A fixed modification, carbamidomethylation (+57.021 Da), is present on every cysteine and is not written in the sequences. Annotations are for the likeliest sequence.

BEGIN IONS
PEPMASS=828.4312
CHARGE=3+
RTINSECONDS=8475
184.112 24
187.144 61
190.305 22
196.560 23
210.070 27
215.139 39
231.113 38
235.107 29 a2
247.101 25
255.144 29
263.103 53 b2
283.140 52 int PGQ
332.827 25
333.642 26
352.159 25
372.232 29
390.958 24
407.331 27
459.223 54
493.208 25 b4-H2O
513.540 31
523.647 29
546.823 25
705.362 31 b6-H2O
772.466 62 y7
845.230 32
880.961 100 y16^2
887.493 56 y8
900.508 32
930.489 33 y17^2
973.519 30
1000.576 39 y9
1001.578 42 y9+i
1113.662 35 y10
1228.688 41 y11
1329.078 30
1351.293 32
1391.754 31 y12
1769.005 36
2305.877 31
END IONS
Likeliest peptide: FDFTLVPGQSYDLLDTGTLRPK (90%)
Mods: none; Bonds covered: 9 of 21; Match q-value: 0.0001; Order taken from the database: F1-D2, F3-L5, P7-S10, T16-K22

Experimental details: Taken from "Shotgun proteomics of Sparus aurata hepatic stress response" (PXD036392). The sample originates from Sparus aurata. Sample conditions: material: liver; trial: hypoxia; time: 48 h. The peptides come from proteins digested with trypsin. The instrument used was Q Exactive.